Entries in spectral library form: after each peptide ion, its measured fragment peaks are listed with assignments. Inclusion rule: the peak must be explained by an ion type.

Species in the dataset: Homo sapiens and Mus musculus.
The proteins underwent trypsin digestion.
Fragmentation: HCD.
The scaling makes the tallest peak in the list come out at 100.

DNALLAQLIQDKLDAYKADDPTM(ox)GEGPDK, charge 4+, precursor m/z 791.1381
129.102/30 y1-H2O
136.076/8 immonium Y
147.113/7 y1
157.134/7 internal AL-CO
185.129/10 internal AL
199.181/6 internal LL-CO
200.103/19 internal AQ
202.082/9 a2
212.066/11 b2-H2O
213.051/9 b2-NH3
227.176/7 internal LL
230.077/100 b2
283.104/8 b3-H2O
298.211/7 internal ALL
301.114/100 b3
313.187/25 internal LAQ
397.173/11 b4-NH3
414.198/27 b4
416.216/15 y4
426.271/15 internal LLAQ
474.210/7 y9++
602.276/6 y6
688.806/8 y13++
775.028/10 y21+++
805.855/10 y15++
812.724/10 y22+++
855.410/18 y23+++
879.092/73 y24+++
883.421/16 y9-CH4SO
916.785/66 y25+++
919.911/6 y17++
947.413/56 y9
954.484/22 y26+++
983.961/9 y18++
1041.465/10 y19++
1062.444/12 y10
1105.499/20 y20++
1162.046/27 y21++
1177.459/16 y11
1218.584/16 y22++
1248.504/24 y12
1376.616/9 y13
Estimated probability: 0.99

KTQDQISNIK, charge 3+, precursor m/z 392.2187
129.102/63 y1-H2O
130.086/18 y1-NH3
147.113/33 y1
212.140/7 b2-H2O
230.151/6 b2
260.196/23 y2
315.168/10 internal ISN
358.210/10 b3
374.239/9 y3
455.225/5 b4-H2O
456.214/8 b4-NH3
461.272/100 y4
473.236/23 b4
574.355/27 y5
583.285/9 b5-H2O
584.269/12 b5-NH3
601.295/14 b5
685.389/8 y6-NH3
Estimated probability: 0.99

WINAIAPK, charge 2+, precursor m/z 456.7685
129.102/68 y1-H2O
130.085/24 y1-NH3
147.113/53 y1
159.091/100 immonium W
244.165/54 y2
272.175/52 a2
315.204/23 y3
448.255/14 parent-NH3++
613.367/38 y6
726.450/27 y7
Estimated probability: 0.99

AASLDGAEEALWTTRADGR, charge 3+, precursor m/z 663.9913
115.086/17 a2
143.081/14 b2
175.119/33 y1
212.103/16 b3-H2O
230.114/17 b3
232.140/27 y2
702.846/18 y12++
738.366/11 y13++
766.876/67 y14++
824.388/100 y15++
880.930/21 y16++
924.448/38 y17++
Estimated probability: 0.99